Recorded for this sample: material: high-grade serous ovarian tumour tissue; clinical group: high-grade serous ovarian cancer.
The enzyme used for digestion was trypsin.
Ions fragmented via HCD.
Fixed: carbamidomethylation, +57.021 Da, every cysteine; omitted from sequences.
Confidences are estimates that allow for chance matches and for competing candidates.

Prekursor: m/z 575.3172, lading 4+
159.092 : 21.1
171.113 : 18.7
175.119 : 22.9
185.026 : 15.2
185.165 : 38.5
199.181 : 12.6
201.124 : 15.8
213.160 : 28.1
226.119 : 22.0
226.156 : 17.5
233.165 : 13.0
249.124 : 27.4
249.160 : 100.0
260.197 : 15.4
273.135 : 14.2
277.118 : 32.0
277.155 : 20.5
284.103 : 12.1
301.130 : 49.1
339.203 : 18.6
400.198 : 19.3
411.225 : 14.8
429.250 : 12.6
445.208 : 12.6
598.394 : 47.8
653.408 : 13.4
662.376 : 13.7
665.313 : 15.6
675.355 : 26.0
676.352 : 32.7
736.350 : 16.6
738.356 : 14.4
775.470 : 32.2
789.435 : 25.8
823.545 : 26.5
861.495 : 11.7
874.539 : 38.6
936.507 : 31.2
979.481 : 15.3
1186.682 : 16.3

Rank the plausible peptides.
YIYHVLWHSEFPKPQILK
Confidence in the match: high

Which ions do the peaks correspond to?
y_2 (260.197) | y_5 (598.394) | y_7 (823.545) | y_10 (1186.682) | y_11(2+) (662.376) | y_14(2+) (861.495) | b_2 (277.155) | b_5 (676.352) | b_6 (789.435) | b_11(2+) (738.356) | a_2 (249.160) | int(PQI) (339.203) | int(YHV) (400.198) | imm(W) (159.092)

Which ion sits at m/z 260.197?
That's y_2 at m/z 260.197, in other words the last 2 residues (LK), charge 1+.